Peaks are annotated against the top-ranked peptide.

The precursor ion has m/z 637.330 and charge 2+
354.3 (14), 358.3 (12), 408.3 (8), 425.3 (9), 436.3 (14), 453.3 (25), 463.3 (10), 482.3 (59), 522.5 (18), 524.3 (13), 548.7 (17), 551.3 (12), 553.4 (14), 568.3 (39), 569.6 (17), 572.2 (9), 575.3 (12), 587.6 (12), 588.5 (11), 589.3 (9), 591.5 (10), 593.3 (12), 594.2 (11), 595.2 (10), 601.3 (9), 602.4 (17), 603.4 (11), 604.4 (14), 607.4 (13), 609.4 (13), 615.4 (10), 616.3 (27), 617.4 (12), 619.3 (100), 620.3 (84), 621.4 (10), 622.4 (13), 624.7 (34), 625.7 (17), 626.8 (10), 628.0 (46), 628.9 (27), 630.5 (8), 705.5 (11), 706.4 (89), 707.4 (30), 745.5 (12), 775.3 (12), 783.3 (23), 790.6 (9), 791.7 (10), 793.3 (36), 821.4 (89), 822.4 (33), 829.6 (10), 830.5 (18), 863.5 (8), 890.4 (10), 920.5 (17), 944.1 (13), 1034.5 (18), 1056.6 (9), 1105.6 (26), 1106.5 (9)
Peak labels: 354.3 b4; 425.3 a5; 436.3 b5-NH3; 453.3 b5; 553.4 y10²⁺; 568.3 b6; 609.4 y5; 628.0 precursor-H2O²⁺; 706.4 y6; 707.4 y6 iso1; 821.4 y7; 822.4 y7 iso1; 920.5 y8; 1034.5 y9; 1105.6 y10; 1106.5 y10 iso1
Shortlist:
#1 PAANVDPYTVAR | almost certain, 99%
Formula: C56H88N16O18 | Monoisotopic mass: 1272.6463 Da | Residues whose order the peaks leave open: P1-A2, Y8-R12

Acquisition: Origin (species): Chlamydomonas reinhardtii. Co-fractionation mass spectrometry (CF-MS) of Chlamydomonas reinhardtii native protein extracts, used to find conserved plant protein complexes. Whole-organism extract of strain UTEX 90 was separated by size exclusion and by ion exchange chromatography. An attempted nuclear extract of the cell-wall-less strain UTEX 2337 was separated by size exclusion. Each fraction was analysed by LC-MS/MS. Protein digestion was performed with trypsin. Dissociation method: CID. Low-resolution MS/MS; allow 0.5 m/z on fragment masses.